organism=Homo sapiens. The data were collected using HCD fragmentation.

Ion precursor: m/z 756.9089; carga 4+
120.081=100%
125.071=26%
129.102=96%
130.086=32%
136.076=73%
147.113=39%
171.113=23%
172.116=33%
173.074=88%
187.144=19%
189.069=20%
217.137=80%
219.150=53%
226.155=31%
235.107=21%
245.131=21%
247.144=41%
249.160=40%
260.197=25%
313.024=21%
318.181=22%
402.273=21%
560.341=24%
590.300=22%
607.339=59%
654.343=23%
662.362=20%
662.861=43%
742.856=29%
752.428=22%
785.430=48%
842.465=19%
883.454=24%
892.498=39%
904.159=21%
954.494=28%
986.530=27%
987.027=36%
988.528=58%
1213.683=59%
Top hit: GMLFSLKYLGMTLVEQPKGEELSAAAIK (probable, 90%)
PTMs: none
Chemical formula: C137H226N32O40S2
Calculated monoisotopic mass: 3023.6076 Da
Protein: Low density lipoprotein receptor adapter protein 1 (LDLRAP1, Q5SW96)
Organism: Homo sapiens
Stretches of unproven order: G1-M2, L3-L9, G10-M11, T12-L13, V14-Q16, P17-K18, G19-L22, S23-A24
Labelled peaks:
147.113,y1
260.197,y2
402.273,y4
560.341,y6
988.528,y10
1213.683,y12
607.339,y12^2+
785.430,y15^2+
892.498,y17^2+
986.530,y19^2+
189.069,b2
129.102,y1-H2O
130.086,y1-NH3
662.362,y13-H2O^2+
662.861,y13-NH3^2+
171.113,internal-LG
217.137,internal-ML-CO
226.155,internal-PK
235.107,internal-FS
245.131,internal-ML
654.343,internal-PKGEEL
120.081,immonium F
136.076,immonium Y
987.027,y19^2+ M+1